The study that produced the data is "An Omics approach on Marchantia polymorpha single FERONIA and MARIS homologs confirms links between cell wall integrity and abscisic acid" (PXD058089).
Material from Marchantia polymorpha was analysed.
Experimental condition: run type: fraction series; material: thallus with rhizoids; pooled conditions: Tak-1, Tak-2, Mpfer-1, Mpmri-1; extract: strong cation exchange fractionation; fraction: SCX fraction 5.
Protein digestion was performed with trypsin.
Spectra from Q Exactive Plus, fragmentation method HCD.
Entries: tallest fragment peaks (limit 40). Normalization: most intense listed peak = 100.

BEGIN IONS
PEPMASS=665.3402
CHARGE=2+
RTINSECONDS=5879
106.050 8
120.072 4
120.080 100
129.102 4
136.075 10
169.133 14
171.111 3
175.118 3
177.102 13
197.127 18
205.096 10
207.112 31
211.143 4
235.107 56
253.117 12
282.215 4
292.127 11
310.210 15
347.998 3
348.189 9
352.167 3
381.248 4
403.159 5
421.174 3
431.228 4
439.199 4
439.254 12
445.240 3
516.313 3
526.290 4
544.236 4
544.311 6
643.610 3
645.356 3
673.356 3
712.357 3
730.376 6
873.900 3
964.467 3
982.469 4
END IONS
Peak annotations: 106.050: y1, 253.117: y2, 544.236: y5, 982.469: y9, 235.107: b2, 348.189: b3, 445.240: b4, 544.311: b5, 292.127: y3-H2O, 439.199: y4-H2O, 964.467: y9-H2O, 207.112: a2, 516.313: a5, 169.133: int PV-CO, 177.102: int FG-CO, 197.127: int PV, 205.096: int FG, 211.143: int LP, 310.210: int LPV, 439.254: int PVIE, 673.356: int PVIESF, 120.080: immonium F, 136.075: immonium Y
Match: AYLPVIESFGFS
Confidence: very high, 99%
PTMs: none
Formula: C65H92N12O18
Calculated mass: 1328.6653 Da
Explained intensity: 85%
Bond coverage: 7 of 11
From protein: Tr-type G domain-containing protein (AXG93_1040s1360, A0A176VGF7)
Protein's organism: Marchantia polymorpha